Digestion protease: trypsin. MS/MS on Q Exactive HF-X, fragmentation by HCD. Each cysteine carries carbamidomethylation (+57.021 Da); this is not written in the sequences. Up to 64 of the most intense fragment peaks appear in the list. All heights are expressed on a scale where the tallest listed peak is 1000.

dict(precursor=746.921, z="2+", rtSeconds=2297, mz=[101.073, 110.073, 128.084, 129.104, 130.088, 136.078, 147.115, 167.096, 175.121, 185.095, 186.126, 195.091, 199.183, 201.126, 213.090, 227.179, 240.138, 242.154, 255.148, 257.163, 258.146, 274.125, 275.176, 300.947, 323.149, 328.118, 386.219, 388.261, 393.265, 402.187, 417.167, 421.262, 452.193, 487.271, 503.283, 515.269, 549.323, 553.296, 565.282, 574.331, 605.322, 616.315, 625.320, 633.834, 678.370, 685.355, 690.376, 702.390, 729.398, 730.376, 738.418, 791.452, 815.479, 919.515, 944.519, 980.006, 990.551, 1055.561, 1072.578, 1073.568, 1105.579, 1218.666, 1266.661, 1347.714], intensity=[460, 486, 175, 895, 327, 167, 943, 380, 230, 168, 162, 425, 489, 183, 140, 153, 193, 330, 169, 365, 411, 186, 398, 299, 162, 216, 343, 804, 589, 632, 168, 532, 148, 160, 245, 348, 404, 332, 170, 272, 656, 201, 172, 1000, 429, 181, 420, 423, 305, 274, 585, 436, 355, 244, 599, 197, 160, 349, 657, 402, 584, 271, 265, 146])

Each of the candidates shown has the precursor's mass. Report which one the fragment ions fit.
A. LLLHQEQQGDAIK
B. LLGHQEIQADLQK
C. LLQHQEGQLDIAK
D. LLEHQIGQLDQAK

B. Number of matched b and y ions: 7 for A, 20 for B, 5 for C and 8 for D.

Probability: 99%
Peak assignments:
- 101.073: Imm-Q
- 110.073: Imm-H
- 129.104: y1-H2O
- 130.088: y1-NH3
- 147.115: y1
- 167.096: internal GH-CO
- 195.091: internal GH
- 199.183: a2
- 227.179: b2
- 242.154: internal IQ
- 257.163: y2-H2O
- 258.146: y2-NH3
- 275.176: y2
- 323.149: internal GHQ
- 388.261: y3
- 393.265: a4
- 421.262: b4
- 452.193: internal GHQE
- 487.271: b9-NH3²⁺
- 549.323: b5
- 553.296: b10²⁺
- 574.331: y5
- 605.322: y10²⁺
- 625.320: y11-NH3²⁺
- 633.834: y11²⁺
- 678.370: b6
- 685.355: y6-NH3
- 690.376: y12²⁺
- 702.390: y6
- 791.452: b7
- 815.479: y7
- 919.515: b8
- 944.519: y8
- 990.551: b9
- 1055.561: y9-NH3
- 1072.578: y9
- 1105.579: b10
- 1218.666: b11
- 1266.661: y11